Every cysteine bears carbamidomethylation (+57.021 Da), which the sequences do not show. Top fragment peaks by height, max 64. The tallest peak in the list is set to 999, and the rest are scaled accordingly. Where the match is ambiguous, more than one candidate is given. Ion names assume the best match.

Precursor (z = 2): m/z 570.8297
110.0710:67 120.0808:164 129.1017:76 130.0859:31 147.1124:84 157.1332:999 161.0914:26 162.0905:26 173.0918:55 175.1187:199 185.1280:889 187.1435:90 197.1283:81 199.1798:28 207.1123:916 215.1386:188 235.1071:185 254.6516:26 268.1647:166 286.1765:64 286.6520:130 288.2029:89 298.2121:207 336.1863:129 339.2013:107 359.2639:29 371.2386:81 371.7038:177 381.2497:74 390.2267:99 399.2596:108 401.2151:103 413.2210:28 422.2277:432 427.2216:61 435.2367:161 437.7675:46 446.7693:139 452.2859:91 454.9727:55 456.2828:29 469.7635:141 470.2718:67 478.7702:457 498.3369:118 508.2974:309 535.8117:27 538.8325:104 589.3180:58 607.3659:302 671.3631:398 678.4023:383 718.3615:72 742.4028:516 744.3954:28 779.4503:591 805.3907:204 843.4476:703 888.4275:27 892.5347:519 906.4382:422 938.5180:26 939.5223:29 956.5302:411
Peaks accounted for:
y1 +R: 175.12
y2 +I: 288.20
y3 +M(ox): 435.24
y5 +VH: 671.36
y5²⁺: 336.19
y6 +A: 742.40
y6²⁺: 371.70
y7 +T: 843.45
y7²⁺: 422.23
y8 +L: 956.53
y8²⁺: 478.77
b2 +AI: 185.13
b3 +L: 298.21
b4 +T: 399.26
y3-CH4SO: 371.24
y4-CH4SO: 508.30
y5-CH4SO: 607.37
y6-CH4SO: 678.40
y7-CH4SO: 779.45
y7-CH4SO²⁺: 390.23
y7-H2O²⁺: 413.22
y8-CH4SO: 892.53
y8-H2O: 938.52
y8-CH4SO²⁺: 446.77
y8-H2O²⁺: 469.76
b4-H2O: 381.25
b5-H2O: 452.29
a2: 157.13
p-CH4SO²⁺: 538.83
int. TA: 173.09
int. LT-CO: 187.14
int. LT-H2O: 197.13
int. LT: 215.14
int. LTA-H2O: 268.16
int. LTA: 286.18
imm H: 110.07
y8-H2O isotope: 939.52
Sequences that fit:
1. AILTAVHM(ox)IR 0.99
Formula: C50H89N15O13S; Calculated mass: 1139.6485 Da; Precursor mass error: -3.2 ppm; Backbone bonds with an ion: 7 of 9; Protein's organism: Homo sapiens; Stretches of unproven order: A1-I2, V6-H7

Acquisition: The sample analysed here came from Homo sapiens. Peptides were generated by digestion with trypsin. Fragmentation: HCD.